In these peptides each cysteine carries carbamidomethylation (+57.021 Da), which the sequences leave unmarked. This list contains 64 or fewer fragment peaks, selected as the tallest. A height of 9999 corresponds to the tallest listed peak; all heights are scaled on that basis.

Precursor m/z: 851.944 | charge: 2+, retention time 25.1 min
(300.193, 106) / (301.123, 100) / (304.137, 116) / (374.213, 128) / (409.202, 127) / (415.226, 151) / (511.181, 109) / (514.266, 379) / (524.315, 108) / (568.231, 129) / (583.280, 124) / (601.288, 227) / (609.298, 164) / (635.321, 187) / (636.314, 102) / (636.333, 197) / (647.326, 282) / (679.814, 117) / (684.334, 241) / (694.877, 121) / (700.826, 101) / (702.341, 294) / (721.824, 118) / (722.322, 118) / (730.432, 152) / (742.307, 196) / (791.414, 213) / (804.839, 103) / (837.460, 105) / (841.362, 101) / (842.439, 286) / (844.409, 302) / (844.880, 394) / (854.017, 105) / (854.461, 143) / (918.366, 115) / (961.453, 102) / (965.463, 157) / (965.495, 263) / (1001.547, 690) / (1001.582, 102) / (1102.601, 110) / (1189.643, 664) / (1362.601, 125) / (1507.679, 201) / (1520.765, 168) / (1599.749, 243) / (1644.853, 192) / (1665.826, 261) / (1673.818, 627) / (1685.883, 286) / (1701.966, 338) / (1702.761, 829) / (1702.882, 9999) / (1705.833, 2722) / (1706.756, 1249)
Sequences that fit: {"GGAEKASTPLGVGGFGAAR": "very likely, 90%"}
Chemical formula: C73H119N23O24 | Calculated monoisotopic mass: 1701.8798 Da | Intensity explained: 53% | Protein match: 3-oxoacyl-[acyl-carrier-protein] synthase 2 (fabF, P0AAI7) | Residues: 189-207 | Species: Escherichia coli | Peptide ends: one end was not made by the enzyme | Order taken from the database: G1-E4, K5-A6, P9-L10, G11-V12, G13-F15, G16-R19
Labelled peaks: 374.213 -> y4 | 514.266 -> b6 | 583.280 -> b7-H2O | 601.288 -> b7 | 635.321 -> y7 | 684.334 -> b8-H2O | 694.877 -> y15²⁺ | 702.341 -> b8 | 791.414 -> y9 | 1001.547 -> y11 | 1102.601 -> y12 | 1189.643 -> y13 | 1702.882 -> p

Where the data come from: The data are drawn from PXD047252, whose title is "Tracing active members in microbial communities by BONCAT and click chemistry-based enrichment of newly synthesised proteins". Organisms in this study: Saccharomyces cerevisiae and Escherichia coli str. K-12 substr. W3110. Sample conditions: extract: newly synthesised protein eluate (amino acid-blocked streptavidin beads). Peptides were produced with trypsin as the protease. The measurements were made on Bruker Daltonics timsTOF series.